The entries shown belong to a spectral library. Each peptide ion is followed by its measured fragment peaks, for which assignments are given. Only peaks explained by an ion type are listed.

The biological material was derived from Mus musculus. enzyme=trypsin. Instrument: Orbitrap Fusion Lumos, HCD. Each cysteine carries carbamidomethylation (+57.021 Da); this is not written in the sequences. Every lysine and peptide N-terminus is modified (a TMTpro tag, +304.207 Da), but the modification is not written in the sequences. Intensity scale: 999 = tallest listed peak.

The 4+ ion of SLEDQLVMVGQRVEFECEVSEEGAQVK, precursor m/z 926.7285
101.0711 53 imm. Q
102.0552 48 imm. E
189.0872 49 int SE-28
199.0714 42 int SE-18
200.1034 42 int AQ
217.0823 105 int SE
244.0932 46 int DQ
257.1248 62 int GAQ
290.0809 93 int EC
305.2152 57 cleaved tag
328.1136 32 int SEE-18
346.1237 33 int SEE
389.1503 32 int CEV
392.2473 63 b1
451.3207 999 y1
505.3312 67 b2
550.3895 556 y2
634.3738 136 b3
660.4356 33 y3-18
661.4211 126 y3-17
678.4479 217 y3
749.4019 177 b4
749.4863 98 y4
789.4780 32 y5-17
806.5070 218 y5
830.9568 120 b12^2
877.4607 372 b5
880.4905 111 b13^2
935.5500 83 y6
945.0117 345 b14^2
990.5439 183 b6
1018.5465 178 b15^2
1083.0684 299 b16^2
1089.6130 142 b7
1151.6244 50 y8
1163.0822 104 b17^2
1220.6569 55 b8
1227.6044 357 b18^2
1277.1389 114 b19^2
1311.6454 33 b20-18^2
1319.7213 43 b9
1320.6514 35 b20^2
Match confidence: 0.99

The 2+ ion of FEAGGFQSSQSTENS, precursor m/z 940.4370
101.0711 80 imm. Q
120.0808 368 imm. F
171.0762 106 int ST-18
189.0864 56 int ST
198.0875 146 int QS-18
202.0822 81 y2-18
203.0663 183 y2-17
203.1020 65 int TE-28
216.0978 183 int QS
220.0931 123 y2
226.0824 115 int EN-18
231.0976 118 int TE
244.0925 54 int EN
276.1342 80 int FQ
285.1199 100 int QSS-18
303.1293 57 int QSS
305.2136 69 cleaved tag
424.2876 71 a1
452.2832 288 b1
553.3328 48 a2
581.3259 384 b2
624.3682 57 a3
652.3635 369 b3
709.3857 324 b4
766.4063 999 b5
885.4806 264 a6
913.4749 728 b6
1013.5356 102 a7
1041.5339 571 b7
1100.5740 74 a8
1110.5526 62 b8-18
1128.5665 207 b8
1187.5992 99 a9
1197.5895 143 b9-18
1215.6035 84 b9
1325.6519 51 b10-18
1343.6632 97 b10
Match confidence: 0.99

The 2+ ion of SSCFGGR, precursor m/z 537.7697
112.0869 250 imm. R-17
120.0808 556 imm. F
158.0924 652 y1-17
175.1189 999 y1
215.1141 232 y2-17
272.1353 329 y3-17
289.1622 153 y3
305.2149 214 cleaved tag
392.2465 252 b1
419.2042 214 y4-17
436.2305 217 y4
479.2780 230 b2
596.2612 151 y5
611.3150 231 a3
639.3101 822 b3
683.2919 208 y6
758.3835 264 a4
786.3779 283 b4
843.4006 329 b5
Match confidence: 0.99

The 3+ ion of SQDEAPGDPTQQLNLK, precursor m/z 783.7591
101.0707 43 imm. Q
171.1126 44 int PT-28
181.0971 53 int PT-18
199.1083 68 int PT
228.1341 30 int LN
230.1136 29 int TQ
257.1255 89 int QQ
270.1089 371 int PGD
305.2148 132 cleaved tag
309.1556 90 int PTQ-18
327.1670 109 int PTQ
341.1459 45 int APGD
392.2461 96 b1
451.3205 747 y1
455.2256 132 int PTQQ
468.2095 35 int PGDPT
520.3055 73 b2
564.4046 309 y2
596.2689 63 int PGDPTQ
635.3328 314 b3
661.4218 78 y3-17
678.4476 479 y3
736.3817 102 a4
764.3761 639 b4
774.5036 33 y4-17
791.5328 237 y4
807.4182 148 a5
817.4030 44 b5-18
835.4131 999 b5
902.5640 82 y5-17
919.5889 89 y5
989.4887 47 b7
1030.6226 41 y6-17
1086.5039 41 b8-18
1104.5142 549 b8
Match confidence: 0.99